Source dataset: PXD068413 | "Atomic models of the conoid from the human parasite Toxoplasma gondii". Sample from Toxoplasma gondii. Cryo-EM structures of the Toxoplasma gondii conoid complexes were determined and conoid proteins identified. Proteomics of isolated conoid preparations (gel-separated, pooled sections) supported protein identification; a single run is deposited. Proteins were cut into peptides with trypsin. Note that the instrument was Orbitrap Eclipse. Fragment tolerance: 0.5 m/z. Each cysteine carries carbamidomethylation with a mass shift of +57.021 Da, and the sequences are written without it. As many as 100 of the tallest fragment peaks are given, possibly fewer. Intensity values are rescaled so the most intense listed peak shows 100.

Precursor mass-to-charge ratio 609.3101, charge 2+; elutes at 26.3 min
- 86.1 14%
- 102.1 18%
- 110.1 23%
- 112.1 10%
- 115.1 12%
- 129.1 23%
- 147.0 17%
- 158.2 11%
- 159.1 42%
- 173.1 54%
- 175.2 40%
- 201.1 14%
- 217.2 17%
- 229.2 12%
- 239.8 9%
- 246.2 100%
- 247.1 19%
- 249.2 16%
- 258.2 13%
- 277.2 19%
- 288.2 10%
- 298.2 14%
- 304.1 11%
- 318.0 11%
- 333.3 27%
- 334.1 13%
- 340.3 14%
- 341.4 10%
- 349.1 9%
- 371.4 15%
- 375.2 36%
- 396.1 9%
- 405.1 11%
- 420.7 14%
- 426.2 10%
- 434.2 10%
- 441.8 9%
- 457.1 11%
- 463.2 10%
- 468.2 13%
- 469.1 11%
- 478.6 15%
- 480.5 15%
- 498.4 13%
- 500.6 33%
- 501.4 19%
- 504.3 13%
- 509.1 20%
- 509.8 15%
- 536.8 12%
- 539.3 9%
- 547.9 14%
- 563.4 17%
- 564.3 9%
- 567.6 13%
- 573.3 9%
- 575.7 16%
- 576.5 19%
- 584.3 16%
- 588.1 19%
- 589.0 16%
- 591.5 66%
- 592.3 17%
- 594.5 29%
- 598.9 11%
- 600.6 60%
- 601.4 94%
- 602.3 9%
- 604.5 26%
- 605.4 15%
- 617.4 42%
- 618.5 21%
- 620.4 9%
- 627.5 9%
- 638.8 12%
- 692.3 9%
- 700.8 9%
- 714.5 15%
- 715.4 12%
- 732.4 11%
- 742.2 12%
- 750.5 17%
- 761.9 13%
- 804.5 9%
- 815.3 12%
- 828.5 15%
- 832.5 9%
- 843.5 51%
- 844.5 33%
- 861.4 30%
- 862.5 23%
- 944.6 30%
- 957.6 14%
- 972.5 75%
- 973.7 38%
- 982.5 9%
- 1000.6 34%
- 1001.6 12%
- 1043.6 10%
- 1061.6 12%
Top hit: SLREDLEEAR
How sure: 0.99
Mods: none
Formula: C49H84N16O20
Calculated mass: 1216.6048 Da
Precursor error: +0.7 ppm
Bonds covered: 8 of 9
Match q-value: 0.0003
Source protein: Cyclic nucleotide-binding domain-containing protein (TGME49_219070, S8EN17)
Organism: Toxoplasma gondii
Observed mass: 1216.606 Da
Assigned peaks: y2+ = 246.2, b5+ = 601.4, b8+ = 972.5, p-H2O++ = 600.6, a2+ = 173.1, b7+ = 843.5, y5+ = 617.4, y1+ = 175.2, b8+ iso1 = 973.7, y3+ = 375.2, b7+ iso1 = 844.5, y7+ = 861.4, y5+ iso1 = 618.5, b5-NH3+ = 584.3, b6+ = 714.5, b2+ = 201.1, imm L/I = 86.1, b3-NH3+ = 340.3, y4+ = 504.3, y2-NH3+ = 229.2, y6+ = 732.4, y1-NH3+ = 158.2, b9+ = 1043.6, b5+ iso1 = 602.3